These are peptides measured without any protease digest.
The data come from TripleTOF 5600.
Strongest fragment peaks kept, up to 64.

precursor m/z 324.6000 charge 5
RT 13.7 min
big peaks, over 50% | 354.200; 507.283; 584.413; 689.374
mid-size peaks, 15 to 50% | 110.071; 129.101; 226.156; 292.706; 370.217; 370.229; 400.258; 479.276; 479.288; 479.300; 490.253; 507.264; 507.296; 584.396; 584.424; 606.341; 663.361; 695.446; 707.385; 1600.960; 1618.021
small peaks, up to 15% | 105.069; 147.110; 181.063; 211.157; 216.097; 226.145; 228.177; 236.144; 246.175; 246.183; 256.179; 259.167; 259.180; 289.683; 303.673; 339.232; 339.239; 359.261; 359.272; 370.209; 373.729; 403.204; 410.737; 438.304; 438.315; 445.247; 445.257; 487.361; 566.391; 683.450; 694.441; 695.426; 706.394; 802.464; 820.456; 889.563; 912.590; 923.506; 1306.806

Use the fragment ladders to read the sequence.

The 5+ precursor at m/z 324.6000 corresponds to a neutral mass of 1617.964 Da.

y series | from C-terminus | start H2O + H+ (19.018):
y1 147.110: +128.092 = K
y2 246.183: +99.073 = V
y3 359.261: +113.078 = L/I
y4 487.361: +128.100 = K
y5 584.413: +97.052 = P
y? 912.590: +328.177 = a gap (residues unknown)
Whole peptide (MH+) minus the last y ion: 706.38 = a gap (residues unknown)

We read the b series from the N-terminus, starting from a proton (1.007):
b2 256.179: +255.172 = possibly R + V
b3 370.217: +114.038 = N
b4 507.283: +137.066 = H
b5 606.341: +99.058 = V
b6 707.385: +101.044 = T

Together the steps give (255.172 Da)NHVT(328.177 Da)PKLVK, with each open stretch written as its mass. L stands for leucine or isoleucine, which have the same mass.

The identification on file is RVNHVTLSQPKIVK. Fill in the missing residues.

255.172 = RV (calculated 255.170)
328.177 = LSQ (calculated 328.175)
Calculated mass 1617.968 Da; observed 1617.964 Da.

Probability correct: 99%
Marked peaks: 110.07 = imm(H) | 129.10 = y1-H2O+ | 147.11 = y1+ | 216.10 = SQ internal | 226.16 = PK internal | 228.18 = a2+ | 246.18 = y2+ | 256.18 = b2+ | 292.71 = y5++ | 303.67 = b5++ | 339.24 = PKI internal | 354.20 = b6++ | 359.26 = y3+ | 370.22 = b3+ | 400.26 = y7++ | 410.74 = b7++ | 438.30 = PKIV internal | 445.26 = b8-H2O++ | 487.36 = y4+ | 490.25 = b4-NH3+ | 507.28 = b4+ | 584.41 = y5+ | 606.34 = b5+ | 689.37 = b6-H2O+ | 695.45 = y6-NH3+ | 707.39 = b6+ | 802.46 = b7-H2O+ | 912.59 = y8+